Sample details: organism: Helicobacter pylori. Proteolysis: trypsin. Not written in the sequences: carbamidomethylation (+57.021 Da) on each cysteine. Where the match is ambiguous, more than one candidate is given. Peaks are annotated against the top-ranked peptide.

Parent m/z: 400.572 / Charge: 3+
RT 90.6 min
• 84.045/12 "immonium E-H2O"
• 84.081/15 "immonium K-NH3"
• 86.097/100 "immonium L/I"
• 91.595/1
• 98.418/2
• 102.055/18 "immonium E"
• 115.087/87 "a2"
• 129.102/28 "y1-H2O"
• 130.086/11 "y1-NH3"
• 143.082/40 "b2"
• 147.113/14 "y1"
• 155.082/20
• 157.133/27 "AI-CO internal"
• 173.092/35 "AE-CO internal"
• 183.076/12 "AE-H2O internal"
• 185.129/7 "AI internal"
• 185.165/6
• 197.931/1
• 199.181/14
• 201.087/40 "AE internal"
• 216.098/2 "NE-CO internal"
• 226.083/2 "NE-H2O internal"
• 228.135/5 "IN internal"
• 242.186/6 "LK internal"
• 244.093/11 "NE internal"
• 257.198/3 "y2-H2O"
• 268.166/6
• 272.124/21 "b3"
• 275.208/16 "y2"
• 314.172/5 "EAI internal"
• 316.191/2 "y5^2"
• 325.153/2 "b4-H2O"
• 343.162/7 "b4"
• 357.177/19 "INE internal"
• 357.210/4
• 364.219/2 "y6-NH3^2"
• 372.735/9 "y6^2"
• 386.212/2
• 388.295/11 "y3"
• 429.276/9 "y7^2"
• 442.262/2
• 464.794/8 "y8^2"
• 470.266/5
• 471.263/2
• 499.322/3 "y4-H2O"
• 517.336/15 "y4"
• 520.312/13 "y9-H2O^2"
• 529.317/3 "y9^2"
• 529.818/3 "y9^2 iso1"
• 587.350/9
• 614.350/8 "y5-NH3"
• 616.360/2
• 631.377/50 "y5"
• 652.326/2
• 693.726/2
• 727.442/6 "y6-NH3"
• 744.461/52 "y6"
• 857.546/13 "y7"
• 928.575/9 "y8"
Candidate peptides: {"AAEAIINELKK": "very strong"}
Mods: none
Formula: C53H94N14O17
Intensity explained: 91%
Bonds covered: 9 of 10
From protein: Chaperonin GroEL (groEL, P42383)
Residues: 122-132
Organism: Helicobacter pylori